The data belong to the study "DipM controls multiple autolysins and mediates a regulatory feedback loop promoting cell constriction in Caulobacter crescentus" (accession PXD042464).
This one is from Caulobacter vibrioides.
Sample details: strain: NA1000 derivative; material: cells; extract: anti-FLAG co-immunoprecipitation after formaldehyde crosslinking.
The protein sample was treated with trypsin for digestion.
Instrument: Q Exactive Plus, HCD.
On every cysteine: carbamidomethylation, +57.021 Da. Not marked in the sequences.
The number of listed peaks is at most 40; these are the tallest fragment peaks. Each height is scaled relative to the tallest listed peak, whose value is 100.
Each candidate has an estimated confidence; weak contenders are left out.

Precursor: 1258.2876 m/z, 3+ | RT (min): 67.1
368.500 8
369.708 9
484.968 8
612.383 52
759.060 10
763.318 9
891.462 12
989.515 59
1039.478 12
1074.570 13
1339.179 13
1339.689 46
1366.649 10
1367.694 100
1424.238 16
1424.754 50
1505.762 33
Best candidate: VGNSEEFYLGPETMAGLPVGPSVDTGGRDLDGGLPIR
Estimated confidence: about even, 60%
Other candidates: none in contention
Measured neutral mass: 3771.841 Da
Interpreted peaks:
y6: 612.38
b7: 763.32
y18^2+: 891.46
y20^2+: 989.52
b9: 1039.48
y22^2+: 1074.57
y27^2+: 1339.18
y28^2+: 1367.69
y29^2+: 1424.24
y30^2+: 1505.76